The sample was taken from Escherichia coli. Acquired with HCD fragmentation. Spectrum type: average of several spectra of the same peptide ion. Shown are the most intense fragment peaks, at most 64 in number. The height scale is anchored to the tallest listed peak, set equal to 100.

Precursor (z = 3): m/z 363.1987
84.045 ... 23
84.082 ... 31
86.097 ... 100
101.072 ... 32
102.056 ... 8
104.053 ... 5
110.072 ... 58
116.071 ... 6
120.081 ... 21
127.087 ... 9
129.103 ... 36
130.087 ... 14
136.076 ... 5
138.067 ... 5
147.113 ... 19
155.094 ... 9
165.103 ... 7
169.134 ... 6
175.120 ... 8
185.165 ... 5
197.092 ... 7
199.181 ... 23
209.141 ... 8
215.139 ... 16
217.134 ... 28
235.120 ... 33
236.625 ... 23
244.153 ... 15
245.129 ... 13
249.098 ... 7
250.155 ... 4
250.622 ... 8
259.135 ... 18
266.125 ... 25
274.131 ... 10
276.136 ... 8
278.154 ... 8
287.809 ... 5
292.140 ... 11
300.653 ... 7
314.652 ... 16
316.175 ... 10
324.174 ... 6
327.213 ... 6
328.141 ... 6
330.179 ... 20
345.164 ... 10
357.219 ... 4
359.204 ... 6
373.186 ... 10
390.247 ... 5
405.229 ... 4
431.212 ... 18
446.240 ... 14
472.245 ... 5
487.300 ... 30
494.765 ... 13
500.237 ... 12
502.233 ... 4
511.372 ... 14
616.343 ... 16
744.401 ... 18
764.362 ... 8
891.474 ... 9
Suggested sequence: ILPGDKGEMK - 90%
Formula: C47H82N12O15S | Calculated mass: 1086.5743 Da | Matched intensity: 33% | Backbone bonds with an ion: 4 of 9 | Source protein: Lipophilic envelope-spanning tunnel protein B (letB, P76272) | Protein positions: 483-492 | Residues the ladder does not order: G4-E8
Peak identities:
84.045  imm E-H2O
84.082  imm K-NH3
86.097  imm L/I
102.056  imm E
104.053  imm M
129.103  y1-H2O
130.087  y1-NH3
147.113  y1
199.181  a2
278.154  y2
287.809  y8+++
345.164  y6-H2O++
431.212  y8++
764.362  y7